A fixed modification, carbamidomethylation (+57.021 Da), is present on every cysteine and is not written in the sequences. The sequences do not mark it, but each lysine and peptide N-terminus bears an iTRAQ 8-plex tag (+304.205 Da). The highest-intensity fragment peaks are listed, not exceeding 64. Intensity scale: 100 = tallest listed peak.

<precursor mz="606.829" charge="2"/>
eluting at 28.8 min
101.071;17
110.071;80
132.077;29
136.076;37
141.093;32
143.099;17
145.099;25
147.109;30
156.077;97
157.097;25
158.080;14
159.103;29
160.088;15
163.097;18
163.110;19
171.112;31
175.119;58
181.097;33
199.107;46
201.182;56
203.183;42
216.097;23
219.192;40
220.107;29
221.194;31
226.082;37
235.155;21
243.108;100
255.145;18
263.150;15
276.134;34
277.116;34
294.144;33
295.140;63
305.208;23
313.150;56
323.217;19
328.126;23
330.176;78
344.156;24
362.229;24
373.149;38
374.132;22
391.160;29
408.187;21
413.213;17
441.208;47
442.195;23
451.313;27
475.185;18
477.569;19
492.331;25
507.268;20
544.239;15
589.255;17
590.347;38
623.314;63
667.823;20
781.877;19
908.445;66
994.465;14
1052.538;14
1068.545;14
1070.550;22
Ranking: no peptide assigned
Neutral mass: 1211.643 Da

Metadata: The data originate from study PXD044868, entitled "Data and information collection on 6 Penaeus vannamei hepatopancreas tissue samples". Species: Penaeus vannamei. Sample conditions: material: hepatopancreas; treatment: white spot syndrome virus infection; time: 12 h post infection. Digestion enzyme: trypsin. Spectrometer: Q Exactive HF.